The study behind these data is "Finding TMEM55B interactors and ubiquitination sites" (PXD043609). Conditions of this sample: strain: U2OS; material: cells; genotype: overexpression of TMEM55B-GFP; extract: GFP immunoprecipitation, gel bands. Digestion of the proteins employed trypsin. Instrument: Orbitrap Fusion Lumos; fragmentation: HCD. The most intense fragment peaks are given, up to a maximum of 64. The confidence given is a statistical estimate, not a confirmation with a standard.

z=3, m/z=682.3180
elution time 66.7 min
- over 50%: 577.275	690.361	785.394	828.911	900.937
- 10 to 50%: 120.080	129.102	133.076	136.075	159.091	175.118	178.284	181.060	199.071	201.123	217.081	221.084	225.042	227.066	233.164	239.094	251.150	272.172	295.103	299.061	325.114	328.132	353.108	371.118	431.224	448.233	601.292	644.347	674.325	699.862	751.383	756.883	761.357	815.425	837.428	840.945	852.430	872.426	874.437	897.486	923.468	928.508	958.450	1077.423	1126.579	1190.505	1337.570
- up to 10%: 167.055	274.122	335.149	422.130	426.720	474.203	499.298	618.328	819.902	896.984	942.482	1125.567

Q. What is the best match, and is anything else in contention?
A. EDGSSGNYRELFLEIC[Carbamidomethyl]R, probability 0.99

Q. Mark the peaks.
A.
| m/z | ion |
|---|---|
| 120.080 | immonium F |
| 136.075 | immonium Y |
| 175.118 | y1 |
| 217.081 | a2 |
| 227.066 | b2-H2O |
| 274.122 | int. IC[Carbamidomethyl] |
| 335.149 | y2 |
| 371.118 | b4-H2O |
| 448.233 | y3 |
| 577.275 | y4 |
| 618.328 | y9^2+ |
| 690.361 | y5 |
| 699.862 | y10^2+ |
| 756.883 | y11^2+ |
| 785.394 | y12^2+ |
| 819.902 | y13-H2O^2+ |
| 828.911 | y13^2+ |
| 837.428 | y6 |
| 872.426 | y14^2+ |
| 900.937 | y15^2+ |
| 958.450 | y16^2+ |
| 1077.423 | b10-H2O |
| 1190.505 | b11-H2O |
| 1337.570 | b12-H2O |